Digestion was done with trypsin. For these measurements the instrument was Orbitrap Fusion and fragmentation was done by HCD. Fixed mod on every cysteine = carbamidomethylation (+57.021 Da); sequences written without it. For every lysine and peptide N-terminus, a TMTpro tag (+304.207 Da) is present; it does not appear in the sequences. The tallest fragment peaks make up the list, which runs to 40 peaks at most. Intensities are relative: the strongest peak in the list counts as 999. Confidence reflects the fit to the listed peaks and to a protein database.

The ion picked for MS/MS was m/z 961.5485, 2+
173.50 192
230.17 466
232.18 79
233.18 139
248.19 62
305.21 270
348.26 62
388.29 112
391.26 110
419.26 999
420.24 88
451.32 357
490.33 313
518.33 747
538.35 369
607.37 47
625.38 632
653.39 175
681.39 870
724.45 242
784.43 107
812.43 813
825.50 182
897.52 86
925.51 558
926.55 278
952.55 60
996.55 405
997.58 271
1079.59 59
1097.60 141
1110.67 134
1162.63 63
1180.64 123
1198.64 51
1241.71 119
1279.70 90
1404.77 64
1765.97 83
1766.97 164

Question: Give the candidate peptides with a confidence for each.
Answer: NVYMLATTVSSK
Match probability: 0.99

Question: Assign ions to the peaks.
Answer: 451.32 y1, 538.35 y2, 625.38 y3, 724.45 y4, 825.50 y5, 926.55 y6, 997.58 y7, 1110.67 y8, 1241.71 y9, 1404.77 y10, 419.26 b1, 518.33 b2, 681.39 b3, 812.43 b4, 925.51 b5, 996.55 b6, 1097.60 b7, 1198.64 b8, 607.37 y3-H2O, 1079.59 b7-H2O, 1180.64 b8-H2O, 1279.70 b9-H2O, 391.26 a1, 490.33 a2, 653.39 a3, 784.43 a4, 897.52 a5, 952.55 precursor-H2O^2, 305.21 whole tag

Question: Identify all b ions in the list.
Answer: b1, b2, b3, b4, b5, b6, b7 and b8.